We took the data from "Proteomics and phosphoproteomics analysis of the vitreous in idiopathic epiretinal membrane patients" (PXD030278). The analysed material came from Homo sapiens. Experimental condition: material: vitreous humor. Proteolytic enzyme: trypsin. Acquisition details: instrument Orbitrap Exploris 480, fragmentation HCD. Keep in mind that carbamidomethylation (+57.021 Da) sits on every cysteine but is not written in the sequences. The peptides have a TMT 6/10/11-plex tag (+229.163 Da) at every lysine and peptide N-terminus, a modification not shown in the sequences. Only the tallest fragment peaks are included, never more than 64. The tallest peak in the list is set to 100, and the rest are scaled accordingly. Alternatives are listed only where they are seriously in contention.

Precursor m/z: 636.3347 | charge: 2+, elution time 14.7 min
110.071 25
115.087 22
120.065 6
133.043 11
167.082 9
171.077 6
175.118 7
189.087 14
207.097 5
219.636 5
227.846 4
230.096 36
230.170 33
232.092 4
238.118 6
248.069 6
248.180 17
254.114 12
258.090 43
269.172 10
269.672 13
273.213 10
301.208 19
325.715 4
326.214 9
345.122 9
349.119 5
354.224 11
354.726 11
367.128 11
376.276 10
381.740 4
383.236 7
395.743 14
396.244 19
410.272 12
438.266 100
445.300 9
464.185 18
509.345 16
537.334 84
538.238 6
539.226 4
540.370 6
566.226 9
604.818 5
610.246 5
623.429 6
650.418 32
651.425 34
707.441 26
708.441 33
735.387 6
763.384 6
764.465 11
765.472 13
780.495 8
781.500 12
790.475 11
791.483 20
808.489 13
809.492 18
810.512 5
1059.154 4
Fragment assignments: imm(H) 110.071, y(1) 120.065, imm(C(cam)) 133.043, y(2)-H2O 189.087, y(2) 207.097, int(PC-CO) 230.096, tag ion 230.170, int(CS) 248.069, int(PC) 258.090, a(1) 273.213, b(1) 301.208, int(PCS) 345.122, y(3)-H2O 349.119, b(5)++ 354.224, y(3) 367.128, b(6)-H2O++ 395.743, a(2) 410.272, b(2) 438.266, y(4) 464.185, a(3) 509.345, b(3) 537.334, b(4) 650.418, b(5) 707.441, a(6) 780.495, b(6)-H2O 790.475, b(6) 808.489
Putative peptide: AHVIGTPCST, secure
Elemental formula: C51[13C]4H91N14[15N]O17S
Calculated monoisotopic mass: 1270.6543 Da
Precursor mass error: +0.5 ppm
Share of listed intensity explained: 60%
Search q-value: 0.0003
Protein match: Oligodendrocyte-myelin glycoprotein (OMG, P23515)
Location: 247-256
Order not fixed by the main ion series: none